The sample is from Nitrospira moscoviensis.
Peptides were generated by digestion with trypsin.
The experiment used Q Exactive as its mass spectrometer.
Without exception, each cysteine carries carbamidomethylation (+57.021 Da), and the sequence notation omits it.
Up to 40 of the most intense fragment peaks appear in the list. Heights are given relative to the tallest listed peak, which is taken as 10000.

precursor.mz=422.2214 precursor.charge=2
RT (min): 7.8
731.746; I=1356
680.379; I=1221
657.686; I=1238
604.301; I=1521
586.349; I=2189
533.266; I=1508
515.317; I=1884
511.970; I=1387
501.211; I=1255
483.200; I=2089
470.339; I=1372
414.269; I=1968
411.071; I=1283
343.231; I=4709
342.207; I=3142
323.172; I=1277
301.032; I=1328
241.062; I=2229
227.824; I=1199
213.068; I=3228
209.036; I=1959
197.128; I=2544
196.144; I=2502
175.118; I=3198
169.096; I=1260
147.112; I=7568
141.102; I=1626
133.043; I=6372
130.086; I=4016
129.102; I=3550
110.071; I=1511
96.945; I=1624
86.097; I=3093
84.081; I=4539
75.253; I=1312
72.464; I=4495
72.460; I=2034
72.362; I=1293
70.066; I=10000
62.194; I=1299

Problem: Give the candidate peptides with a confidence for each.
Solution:
1) CPATAPVK, 0.99

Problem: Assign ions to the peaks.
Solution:
imm. P 70.066
imm. K-NH3 84.081
y1-H2O 129.102
y1-NH3 130.086
a1 133.043
internal-PA-CO 141.102
y1 147.112
internal-PA 169.096
internal-PV 197.128
y7²⁺ 342.207
y3 343.231
y4 414.269
b5-H2O 483.200
b5 501.211
y5 515.317
y6 586.349

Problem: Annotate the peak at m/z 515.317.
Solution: m/z 515.317: y5, the last 5 residues (TAPVK), charge 1+.

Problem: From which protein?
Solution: Plastocyanin-like domain-containing protein (NITMOv2_3660, A0A0K2GHG0), residues 132 to 139.